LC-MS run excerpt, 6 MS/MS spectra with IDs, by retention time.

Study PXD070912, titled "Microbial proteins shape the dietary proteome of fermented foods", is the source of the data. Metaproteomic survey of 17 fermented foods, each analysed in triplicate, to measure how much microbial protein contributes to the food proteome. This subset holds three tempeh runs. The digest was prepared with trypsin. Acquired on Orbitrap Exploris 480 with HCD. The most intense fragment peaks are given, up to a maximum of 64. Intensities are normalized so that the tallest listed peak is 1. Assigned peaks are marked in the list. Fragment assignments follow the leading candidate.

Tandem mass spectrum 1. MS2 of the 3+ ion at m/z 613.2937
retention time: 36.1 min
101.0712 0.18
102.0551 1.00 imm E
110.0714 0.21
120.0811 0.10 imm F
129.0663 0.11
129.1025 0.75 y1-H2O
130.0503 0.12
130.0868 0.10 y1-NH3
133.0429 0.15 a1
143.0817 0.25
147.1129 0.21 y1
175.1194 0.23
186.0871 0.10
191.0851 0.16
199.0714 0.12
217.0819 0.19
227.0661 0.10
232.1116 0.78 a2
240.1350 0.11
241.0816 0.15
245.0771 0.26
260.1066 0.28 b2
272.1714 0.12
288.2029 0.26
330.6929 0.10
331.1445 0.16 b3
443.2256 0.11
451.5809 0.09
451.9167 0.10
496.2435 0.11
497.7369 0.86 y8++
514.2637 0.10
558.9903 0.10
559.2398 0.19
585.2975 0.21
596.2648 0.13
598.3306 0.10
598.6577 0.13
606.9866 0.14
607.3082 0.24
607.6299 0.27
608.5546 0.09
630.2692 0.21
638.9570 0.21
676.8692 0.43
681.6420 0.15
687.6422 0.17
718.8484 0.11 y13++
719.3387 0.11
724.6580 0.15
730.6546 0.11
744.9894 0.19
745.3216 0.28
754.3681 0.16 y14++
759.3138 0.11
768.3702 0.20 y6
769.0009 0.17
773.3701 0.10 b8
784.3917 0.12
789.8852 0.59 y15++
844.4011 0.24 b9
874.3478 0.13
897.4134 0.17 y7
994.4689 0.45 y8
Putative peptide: C(+57.02)VAAKGEGAPEC(+57.02)DKFAK
Confidence: 0.99
Other contenders: none
Theoretical neutral mass: 1836.8499 Da

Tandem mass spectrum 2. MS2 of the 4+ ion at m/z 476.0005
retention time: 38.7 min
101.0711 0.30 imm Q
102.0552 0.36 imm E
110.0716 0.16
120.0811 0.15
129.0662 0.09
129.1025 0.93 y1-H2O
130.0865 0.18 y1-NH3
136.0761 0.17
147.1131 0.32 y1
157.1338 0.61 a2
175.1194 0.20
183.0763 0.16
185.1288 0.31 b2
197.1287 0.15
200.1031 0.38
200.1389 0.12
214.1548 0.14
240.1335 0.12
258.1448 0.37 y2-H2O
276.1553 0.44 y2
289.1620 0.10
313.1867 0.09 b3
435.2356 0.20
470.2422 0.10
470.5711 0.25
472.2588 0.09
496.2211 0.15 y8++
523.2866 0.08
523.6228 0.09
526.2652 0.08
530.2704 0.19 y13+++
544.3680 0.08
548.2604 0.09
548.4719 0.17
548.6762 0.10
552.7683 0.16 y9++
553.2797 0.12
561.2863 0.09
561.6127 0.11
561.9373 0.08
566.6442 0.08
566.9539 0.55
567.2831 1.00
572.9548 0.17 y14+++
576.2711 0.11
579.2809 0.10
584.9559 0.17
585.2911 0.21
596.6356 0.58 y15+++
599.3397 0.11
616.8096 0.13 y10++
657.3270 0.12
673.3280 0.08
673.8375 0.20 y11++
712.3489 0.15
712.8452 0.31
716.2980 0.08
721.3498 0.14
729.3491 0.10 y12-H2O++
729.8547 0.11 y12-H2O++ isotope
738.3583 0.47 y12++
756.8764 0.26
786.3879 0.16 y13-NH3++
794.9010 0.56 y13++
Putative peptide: LAQIENKLSERNNDEK
Confidence: 0.99
Other contenders: none
Theoretical neutral mass: 1899.9650 Da

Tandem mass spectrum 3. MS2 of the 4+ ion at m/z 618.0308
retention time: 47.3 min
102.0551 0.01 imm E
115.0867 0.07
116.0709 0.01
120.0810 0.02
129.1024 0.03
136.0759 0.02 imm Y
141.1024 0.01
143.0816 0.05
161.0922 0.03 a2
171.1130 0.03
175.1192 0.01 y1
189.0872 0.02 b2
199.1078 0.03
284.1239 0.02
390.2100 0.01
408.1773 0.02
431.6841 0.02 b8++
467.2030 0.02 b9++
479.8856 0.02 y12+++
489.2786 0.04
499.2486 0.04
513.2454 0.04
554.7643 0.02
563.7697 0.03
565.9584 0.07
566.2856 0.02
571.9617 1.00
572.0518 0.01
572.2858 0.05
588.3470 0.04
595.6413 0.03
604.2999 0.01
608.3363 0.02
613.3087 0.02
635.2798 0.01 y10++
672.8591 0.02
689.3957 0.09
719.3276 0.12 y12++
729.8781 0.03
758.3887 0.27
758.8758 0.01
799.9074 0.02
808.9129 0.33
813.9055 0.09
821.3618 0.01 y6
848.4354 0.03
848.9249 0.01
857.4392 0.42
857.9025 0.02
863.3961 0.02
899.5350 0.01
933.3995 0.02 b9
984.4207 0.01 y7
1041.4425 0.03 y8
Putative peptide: TSDAKDPM(+15.99)AVPADLGYDENC(+57.02)KR
Confidence: 0.90
Other contenders: none
Theoretical neutral mass: 2468.0948 Da

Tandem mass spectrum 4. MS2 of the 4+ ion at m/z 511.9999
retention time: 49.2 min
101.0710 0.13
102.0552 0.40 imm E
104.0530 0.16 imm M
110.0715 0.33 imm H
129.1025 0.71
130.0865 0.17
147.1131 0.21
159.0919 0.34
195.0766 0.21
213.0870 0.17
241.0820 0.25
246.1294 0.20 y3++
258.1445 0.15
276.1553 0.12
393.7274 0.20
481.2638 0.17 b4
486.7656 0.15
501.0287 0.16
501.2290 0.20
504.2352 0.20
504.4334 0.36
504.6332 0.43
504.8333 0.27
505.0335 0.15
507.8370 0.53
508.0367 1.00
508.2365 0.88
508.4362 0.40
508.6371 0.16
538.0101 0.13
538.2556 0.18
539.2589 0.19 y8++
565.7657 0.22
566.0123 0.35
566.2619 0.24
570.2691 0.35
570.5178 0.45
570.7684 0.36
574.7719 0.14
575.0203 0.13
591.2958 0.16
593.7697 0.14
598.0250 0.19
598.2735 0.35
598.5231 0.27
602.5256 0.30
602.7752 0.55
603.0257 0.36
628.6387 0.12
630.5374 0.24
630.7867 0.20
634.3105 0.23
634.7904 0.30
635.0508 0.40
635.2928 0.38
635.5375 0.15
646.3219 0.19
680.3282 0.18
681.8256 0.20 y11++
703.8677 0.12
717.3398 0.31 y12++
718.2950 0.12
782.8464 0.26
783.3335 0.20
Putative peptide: HVMIMAADVVKEDDC(+57.02)RR
Confidence: 0.90
Other contenders: none
Theoretical neutral mass: 2043.9652 Da

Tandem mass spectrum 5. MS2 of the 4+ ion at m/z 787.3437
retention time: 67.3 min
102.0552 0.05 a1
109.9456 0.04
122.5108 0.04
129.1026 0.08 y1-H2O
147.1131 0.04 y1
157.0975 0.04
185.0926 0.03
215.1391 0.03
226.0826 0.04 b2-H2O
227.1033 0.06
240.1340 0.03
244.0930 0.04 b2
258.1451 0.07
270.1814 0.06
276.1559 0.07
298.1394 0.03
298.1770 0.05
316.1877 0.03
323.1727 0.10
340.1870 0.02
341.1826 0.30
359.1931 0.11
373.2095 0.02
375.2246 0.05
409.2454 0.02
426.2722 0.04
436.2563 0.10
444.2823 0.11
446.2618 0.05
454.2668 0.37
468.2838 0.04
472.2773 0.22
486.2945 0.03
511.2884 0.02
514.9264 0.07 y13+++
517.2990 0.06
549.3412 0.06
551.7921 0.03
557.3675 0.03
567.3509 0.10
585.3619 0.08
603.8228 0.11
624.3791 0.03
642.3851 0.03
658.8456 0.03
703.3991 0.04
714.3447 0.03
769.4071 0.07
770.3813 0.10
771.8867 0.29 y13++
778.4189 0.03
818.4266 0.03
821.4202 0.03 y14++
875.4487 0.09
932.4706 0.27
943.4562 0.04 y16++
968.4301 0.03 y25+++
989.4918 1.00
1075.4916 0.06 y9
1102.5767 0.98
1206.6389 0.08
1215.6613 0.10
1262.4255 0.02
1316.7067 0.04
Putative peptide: ENPEAMEEDDTDEVPEIKPAHFEESMK
Confidence: 0.90
Other contenders: none
Theoretical neutral mass: 3145.3380 Da
Probable second peptide in the scan: GVTTIIGGGDSVAAVEK, 2+, precursor 787.42. Ions: 157.10 b2; 258.15 b3; 276.16 y2; 359.19 b4; 375.22 y3; 446.26 y4; 472.28 b5; 517.30 y5; 585.36 b6; 642.39 b7; 703.40 y7; 818.43 y8; 875.45 y9; 932.47 y10; 989.49 y11; 1102.58 y12; 1215.66 y13; 1316.71 y14

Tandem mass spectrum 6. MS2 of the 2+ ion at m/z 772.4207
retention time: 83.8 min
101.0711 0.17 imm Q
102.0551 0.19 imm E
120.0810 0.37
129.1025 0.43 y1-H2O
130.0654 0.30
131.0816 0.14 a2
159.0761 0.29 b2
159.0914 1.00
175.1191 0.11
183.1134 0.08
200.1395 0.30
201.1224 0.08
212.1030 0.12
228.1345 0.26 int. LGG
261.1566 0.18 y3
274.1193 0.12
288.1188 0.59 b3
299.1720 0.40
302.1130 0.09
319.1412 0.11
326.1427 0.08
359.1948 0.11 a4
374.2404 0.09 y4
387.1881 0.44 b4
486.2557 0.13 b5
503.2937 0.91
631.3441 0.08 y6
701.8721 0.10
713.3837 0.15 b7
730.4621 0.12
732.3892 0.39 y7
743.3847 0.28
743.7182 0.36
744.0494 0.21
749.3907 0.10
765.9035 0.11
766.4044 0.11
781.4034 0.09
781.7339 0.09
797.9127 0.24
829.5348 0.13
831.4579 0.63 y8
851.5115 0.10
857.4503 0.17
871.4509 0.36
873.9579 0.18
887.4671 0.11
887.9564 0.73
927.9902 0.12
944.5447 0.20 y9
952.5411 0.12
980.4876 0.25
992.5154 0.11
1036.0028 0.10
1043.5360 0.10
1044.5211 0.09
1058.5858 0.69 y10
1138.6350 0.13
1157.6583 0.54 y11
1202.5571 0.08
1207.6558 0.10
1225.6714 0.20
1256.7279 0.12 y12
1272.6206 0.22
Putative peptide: SAEVVNIVTQELGGK
Confidence: 0.99
Other contenders: none
Theoretical neutral mass: 1542.8253 Da